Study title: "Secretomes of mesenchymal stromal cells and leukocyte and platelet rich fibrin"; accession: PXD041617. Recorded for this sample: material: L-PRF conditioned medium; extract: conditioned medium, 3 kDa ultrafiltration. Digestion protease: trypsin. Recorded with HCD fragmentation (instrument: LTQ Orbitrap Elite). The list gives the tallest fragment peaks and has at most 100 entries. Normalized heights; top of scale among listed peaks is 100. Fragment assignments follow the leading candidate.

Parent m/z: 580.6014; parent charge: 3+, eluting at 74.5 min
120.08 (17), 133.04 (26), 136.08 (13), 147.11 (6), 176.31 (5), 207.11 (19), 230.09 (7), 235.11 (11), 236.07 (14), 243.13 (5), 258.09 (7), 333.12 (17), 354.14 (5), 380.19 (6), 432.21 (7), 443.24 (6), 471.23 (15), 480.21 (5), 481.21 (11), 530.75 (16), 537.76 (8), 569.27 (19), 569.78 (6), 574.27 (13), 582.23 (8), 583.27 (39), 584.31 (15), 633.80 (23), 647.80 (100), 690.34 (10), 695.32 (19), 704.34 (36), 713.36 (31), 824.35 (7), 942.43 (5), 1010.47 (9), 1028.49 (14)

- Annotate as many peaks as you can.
  236.07 y2+
333.12 y3+
235.11 b2+
471.23 b4+
713.36 b6+
1028.49 b9+
583.27 b10++
647.80 b11++
704.34 b12++
1010.47 b9-H2O+
574.27 b10-H2O++
207.11 a2+
443.24 a4+
230.09 internal PC[Carbamidomethyl]-CO
243.13 internal LE
258.09 internal PC[Carbamidomethyl]
354.14 internal SHE
380.19 internal HLE
582.23 internal PMSHE
695.32 internal PMSHEL
120.08 Imm-F
133.04 Imm-C(cam)

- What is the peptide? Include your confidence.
  SFVHLEPMSHELPC[Carbamidomethyl]G
Est. probability: 99%

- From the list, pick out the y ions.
  y2 and y3.

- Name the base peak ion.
  For m/z 647.80, the assignment is b11++: the first 11 residues (SFVHLEPMSHE), charge 2+.

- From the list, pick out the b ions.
  b2, b4, b6, b9, b10, b11 and b12.

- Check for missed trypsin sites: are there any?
  Zero missed sites.